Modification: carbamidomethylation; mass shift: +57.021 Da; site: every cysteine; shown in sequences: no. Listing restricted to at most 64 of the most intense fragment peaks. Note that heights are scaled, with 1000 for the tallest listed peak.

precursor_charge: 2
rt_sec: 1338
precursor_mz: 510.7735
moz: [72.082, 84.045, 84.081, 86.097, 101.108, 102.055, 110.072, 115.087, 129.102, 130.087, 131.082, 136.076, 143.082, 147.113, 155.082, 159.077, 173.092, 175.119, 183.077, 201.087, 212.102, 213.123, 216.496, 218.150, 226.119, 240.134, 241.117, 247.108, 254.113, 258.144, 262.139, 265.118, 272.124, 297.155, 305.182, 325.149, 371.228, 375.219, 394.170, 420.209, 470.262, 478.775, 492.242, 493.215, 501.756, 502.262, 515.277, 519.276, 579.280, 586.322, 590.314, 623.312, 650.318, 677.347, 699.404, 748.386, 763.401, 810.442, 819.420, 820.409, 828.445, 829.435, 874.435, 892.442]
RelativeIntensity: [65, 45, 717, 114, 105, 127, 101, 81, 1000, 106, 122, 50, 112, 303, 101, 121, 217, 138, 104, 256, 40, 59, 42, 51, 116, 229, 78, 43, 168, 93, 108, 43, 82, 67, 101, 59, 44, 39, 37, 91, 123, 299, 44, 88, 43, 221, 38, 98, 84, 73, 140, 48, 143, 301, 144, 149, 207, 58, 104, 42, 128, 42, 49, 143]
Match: KELAGM(+15.99)IDK
Match confidence: near certain, 99%
Modifications: oxidation on M6; Elemental formula: C43H77N11O15S; Calculated monoisotopic mass: 1019.5321 Da; Precursor error: +0.3 ppm; Intensity explained: 56%; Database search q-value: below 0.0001; From protein: L-ascorbate peroxidase (APX, D7G168); Position in protein: 101-109; Precursor neutral mass: 1019.532 Da
Peak annotations: 84.045 (E-H2O immonium); 84.081 (K-NH3 immonium); 86.097 (L/I immonium); 101.108 (a1); 102.055 (E immonium); 129.102 (y1-H2O); 130.087 (y1-NH3); 147.113 (y1); 213.123 (b4-NH3²⁺); 240.134 (b2-H2O); 241.117 (b2-NH3); 258.144 (b2); 262.139 (y2); 371.228 (b3); 375.219 (y3); 478.775 (precursor-CH4SO²⁺); 502.262 (precursor-NH3²⁺); 579.280 (y5); 586.322 (y6-CH4SO); 650.318 (y6); 699.404 (y7-CH4SO); 763.401 (y7); 828.445 (y8-CH4SO); 874.435 (b8); 892.442 (y8)
Likely interfering peptide: EAAASAVDSAK (2+), giving 201.087 (b2); 218.150 (y2); 272.124 (b3); 305.182 (y3); 420.209 (y4); 519.276 (y5); 590.314 (y6); 677.347 (y7); 748.386 (y8); 819.420 (y9)

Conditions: The sample under study is from Ectocarpus siliculosus. Proteins were digested with trypsin. Run on Q Exactive HF-X, fragmented with HCD.